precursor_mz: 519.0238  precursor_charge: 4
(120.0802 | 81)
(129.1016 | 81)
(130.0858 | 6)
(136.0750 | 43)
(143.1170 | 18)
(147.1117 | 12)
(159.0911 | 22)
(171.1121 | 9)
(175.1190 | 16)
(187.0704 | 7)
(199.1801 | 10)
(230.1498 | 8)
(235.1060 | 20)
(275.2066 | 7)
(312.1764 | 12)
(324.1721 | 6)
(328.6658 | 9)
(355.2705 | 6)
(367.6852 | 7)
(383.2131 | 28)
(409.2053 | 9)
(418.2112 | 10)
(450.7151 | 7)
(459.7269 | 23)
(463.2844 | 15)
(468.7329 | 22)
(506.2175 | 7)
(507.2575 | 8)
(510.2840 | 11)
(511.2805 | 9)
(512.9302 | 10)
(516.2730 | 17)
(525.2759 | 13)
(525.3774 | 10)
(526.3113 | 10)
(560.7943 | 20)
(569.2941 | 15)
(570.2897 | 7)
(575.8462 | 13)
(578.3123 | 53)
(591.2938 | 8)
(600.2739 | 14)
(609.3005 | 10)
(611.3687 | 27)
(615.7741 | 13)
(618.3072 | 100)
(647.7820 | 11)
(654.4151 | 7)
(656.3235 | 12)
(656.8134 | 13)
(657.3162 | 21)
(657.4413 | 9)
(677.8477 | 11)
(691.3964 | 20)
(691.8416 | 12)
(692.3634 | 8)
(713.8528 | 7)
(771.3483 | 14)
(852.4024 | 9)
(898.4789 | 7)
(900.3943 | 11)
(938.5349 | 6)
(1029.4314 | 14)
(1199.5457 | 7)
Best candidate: NRPAAHSTTLADFIDSTKK [very high, 99%]
Modifications: none | Elemental formula: C89H145N27O30 | Monoisotopic mass: 2072.0651 Da | Precursor error: +0.5 ppm | Explained intensity: 52% | Cleavages seen: 13 of 18 | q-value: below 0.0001 | Stretches of unproven order: N1-P3, A4-H6, S16-T17
Interpreted peaks:
* 120.0802 = F immonium
* 129.1016 = y1-H2O
* 130.0858 = y1-NH3
* 147.1117 = y1
* 187.0704 = internal AD
* 230.1498 = internal TK
* 275.2066 = y2
* 324.1721 = b6++
* 367.6852 = b7++
* 409.2053 = b8-H2O++
* 418.2112 = b8++
* 459.7269 = b9-H2O++
* 463.2844 = y4
* 468.7329 = b9++
* 516.2730 = b10-H2O++
* 525.2759 = b10++
* 560.7943 = b11++
* 569.2941 = y16+++
* 578.3123 = y5
* 609.3005 = b12-H2O++
* 618.3072 = b12++
* 691.3964 = y6
* 691.8416 = b13++

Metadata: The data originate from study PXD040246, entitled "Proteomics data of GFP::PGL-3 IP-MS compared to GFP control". This sample is of Caenorhabditis elegans origin. Sample conditions: material: embryos; treatment: heat stress (26 °C); extract: GFP-Trap immunoprecipitation. Peptides were generated by digestion with trypsin. The instrument was Orbitrap Exploris 480, and the fragmentation method was HCD.